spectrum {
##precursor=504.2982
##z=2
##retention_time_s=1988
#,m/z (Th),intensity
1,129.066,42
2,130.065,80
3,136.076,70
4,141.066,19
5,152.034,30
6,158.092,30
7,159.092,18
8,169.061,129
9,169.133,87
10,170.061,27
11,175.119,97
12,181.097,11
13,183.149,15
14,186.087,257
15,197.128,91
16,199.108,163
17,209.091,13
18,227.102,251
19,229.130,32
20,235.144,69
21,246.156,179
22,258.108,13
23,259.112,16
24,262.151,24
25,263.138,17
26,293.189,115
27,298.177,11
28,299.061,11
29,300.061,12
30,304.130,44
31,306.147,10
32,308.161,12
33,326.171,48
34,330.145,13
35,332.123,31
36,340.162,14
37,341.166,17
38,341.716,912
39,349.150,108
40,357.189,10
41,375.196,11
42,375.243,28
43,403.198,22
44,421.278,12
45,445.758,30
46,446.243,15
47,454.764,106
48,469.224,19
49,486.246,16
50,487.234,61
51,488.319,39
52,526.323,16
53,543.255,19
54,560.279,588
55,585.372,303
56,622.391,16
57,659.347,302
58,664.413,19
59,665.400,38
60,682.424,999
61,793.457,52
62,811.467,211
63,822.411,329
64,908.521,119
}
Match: VPEPPLLSR (prob. 99%)
Chemical formula: C46H78N12O13 | Calculated mass: 1006.5811 Da | Precursor error: +0.7 ppm | Share of listed intensity explained: 58% | Bonds covered: 7 of 8 | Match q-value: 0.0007 | Source protein: Transforming growth factor beta-1 proprotein (Tgfb1, P04202) | Observed mass: 1006.582 Da
Fragment matches: 682.424 [y6], 341.716 [y6^2+], 585.372 [y5], 227.102 [internal PE], 811.467 [y7], 199.108 [internal PE-CO], 908.521 [y8], 293.189 [y5^2+], 454.764 [y8^2+], 175.119 [y1], 197.128 [b2], 169.133 [a2], 793.457 [y7-H2O], 326.171 [b3], 488.319 [y4], 665.400 [y6-NH3], 158.092 [y1-NH3], 445.758 [y8-H2O^2+], 262.151 [y2], 664.413 [y6-H2O], 209.091 [internal PE-H2O], 308.161 [b3-H2O], 421.278 [internal PPLL], 298.177 [a3]

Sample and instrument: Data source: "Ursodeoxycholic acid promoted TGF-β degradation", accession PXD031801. Sample species: Mus musculus. Recorded for this sample: strain: HEK293T; material: immunoprecipitate from cells. The protease used was trypsin. Acquired on Orbitrap Fusion Lumos with HCD.